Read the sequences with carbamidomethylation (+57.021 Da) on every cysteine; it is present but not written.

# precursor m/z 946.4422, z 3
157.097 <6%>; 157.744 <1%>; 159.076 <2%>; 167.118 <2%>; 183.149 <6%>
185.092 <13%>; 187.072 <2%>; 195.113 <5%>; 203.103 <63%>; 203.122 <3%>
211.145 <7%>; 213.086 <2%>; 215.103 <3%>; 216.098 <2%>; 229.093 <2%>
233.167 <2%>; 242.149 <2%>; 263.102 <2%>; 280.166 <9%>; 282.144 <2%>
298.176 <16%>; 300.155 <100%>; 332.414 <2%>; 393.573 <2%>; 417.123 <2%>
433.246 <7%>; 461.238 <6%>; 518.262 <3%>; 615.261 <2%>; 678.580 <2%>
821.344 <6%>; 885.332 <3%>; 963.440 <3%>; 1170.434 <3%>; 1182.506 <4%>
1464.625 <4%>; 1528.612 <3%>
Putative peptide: SPLYGPDEDAHVKDADDVVDASQLPPS - 0.90
Molecular formula: C122H185N31O47
Theoretical neutral mass: 2836.3039 Da
Matched intensity: 87%
Bond coverage: 7 of 26
Source protein: Acetolactate synthase small subunit, mitochondrial (MMYC01_201401, A0A175WCH9)
Protein positions: 297-323
Protein's organism: Madurella mycetomatis
Interpreted peaks: 300.16 y(3), 203.10 y(2), 298.18 b(3), 185.09 b(2), 280.17 b(3)-H2O, 211.15 internal PL, 433.25 a(4), 183.15 internal PL-CO, 157.10 a(2), 461.24 b(4), 195.11 internal PP, 1182.51 b(11), 215.10 internal DV, 518.26 b(5), 282.14 y(3)-H2O, 213.09 internal PD, 417.12 internal DADD, 159.08 internal AS, 167.12 internal PP-CO, 216.10 internal SQ, 242.15 internal QL, 187.07 internal DA

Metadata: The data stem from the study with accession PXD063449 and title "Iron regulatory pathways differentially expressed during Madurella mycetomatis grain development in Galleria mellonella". Sample from Madurella mycetomatis. Mycelia grown 7 days in iron-deplete medium, ground in liquid nitrogen, SDS lysis, FASP tryptic digest; 250 ng peptides on Dionex RSLCnano with Q Exactive, 2 h 13 min gradient, Top15 DDA; Proteome Discoverer search. Sample conditions: strain: MM55; material: mycelia; treatment: iron limitation; time: 7 days; medium: iron-deplete yeast nitrogen base with glucose and glutamine, pH 6.5; extract: SDS lysate, FASP tryptic digest. Protein cleavage by trypsin. Mass spectrometer Q Exactive, fragmentation HCD.